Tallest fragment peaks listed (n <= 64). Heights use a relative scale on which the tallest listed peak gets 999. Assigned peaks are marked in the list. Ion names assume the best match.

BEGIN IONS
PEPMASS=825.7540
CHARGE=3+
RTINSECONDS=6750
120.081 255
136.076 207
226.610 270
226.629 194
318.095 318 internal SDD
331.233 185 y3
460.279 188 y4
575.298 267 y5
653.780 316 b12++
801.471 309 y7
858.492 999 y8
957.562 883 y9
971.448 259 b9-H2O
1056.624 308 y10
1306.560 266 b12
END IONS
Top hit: EAM[Oxidation]DKGELVSDDLVVGIIDEALK (prob. 90%)
Chemical formula: C106H179N25O40S; Precursor mass error: -2.4 ppm; Matched intensity: 82%; Backbone bonds with an ion: 8 of 22; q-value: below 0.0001; Protein's organism: Solanum lycopersicum; Observed mass: 2474.240 Da

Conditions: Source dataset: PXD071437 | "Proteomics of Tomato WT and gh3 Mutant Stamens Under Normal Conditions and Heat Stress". The sample is from Solanum lycopersicum. Sample conditions: strain: Micro-Tom; material: stamens from 10 mm floral buds. Enzyme: trypsin. Spectra from Q Exactive.